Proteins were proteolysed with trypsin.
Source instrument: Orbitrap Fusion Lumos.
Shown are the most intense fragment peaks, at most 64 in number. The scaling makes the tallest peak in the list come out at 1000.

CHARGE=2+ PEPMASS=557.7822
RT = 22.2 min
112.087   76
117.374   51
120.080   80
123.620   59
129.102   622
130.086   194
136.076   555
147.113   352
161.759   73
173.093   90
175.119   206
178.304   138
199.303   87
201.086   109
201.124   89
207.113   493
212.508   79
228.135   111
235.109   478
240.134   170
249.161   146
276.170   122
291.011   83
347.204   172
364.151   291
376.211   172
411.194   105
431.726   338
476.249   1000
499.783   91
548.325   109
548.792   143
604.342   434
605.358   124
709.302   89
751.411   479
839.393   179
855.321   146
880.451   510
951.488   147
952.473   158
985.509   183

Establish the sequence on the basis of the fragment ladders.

With a charge of 2+, the precursor at m/z 557.7822 amounts to 1113.550 Da as a neutral molecule.

y series, C-terminal residue first, counted from water plus a proton (19.018):
y1 175.119: +156.101 = R
y2 276.170: +101.051 = T
y3 347.204: +71.034 = A
y4 476.249: +129.045 = E
y5 604.342: +128.093 = K
y6 751.411: +147.069 = F
y7 880.451: +129.040 = E
y8 951.488: +71.037 = A
Going from the last y ion to the whole peptide (MH+): 163.07 = Y

b series, N-terminal residue first, counted from a proton (1.007):
b2 235.109: +234.102 = tentatively A + Y, or F + S, or H + P, order unknown
b3 364.151: +129.042 = E
b? 839.393: +475.242 = residues left unassigned
Subtracting water and the last b ion from MH+: 257.15 = tentatively E + K, or R + T, order unknown

matched_peptide = YAEFKEATR; calculated_mass = 1113.545 Da.

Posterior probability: 99%
Assigned peaks: y1 +R at 175.119, y2 +T at 276.170, y3 +A at 347.204, y4 +E at 476.249, y5 +K at 604.342, y6 +F at 751.411, y6++ at 376.211, y7 +E at 880.451, y8 +A at 951.488, b2 +YA at 235.109, b3 +E at 364.151, b7 at 839.393, y7-H2O++ at 431.726, b7-H2O++ at 411.194, a2 at 207.113, internal-AT at 173.093, internal-AE at 201.086, Imm-R-NH3 at 112.087, Imm-F at 120.080, Imm-Y at 136.076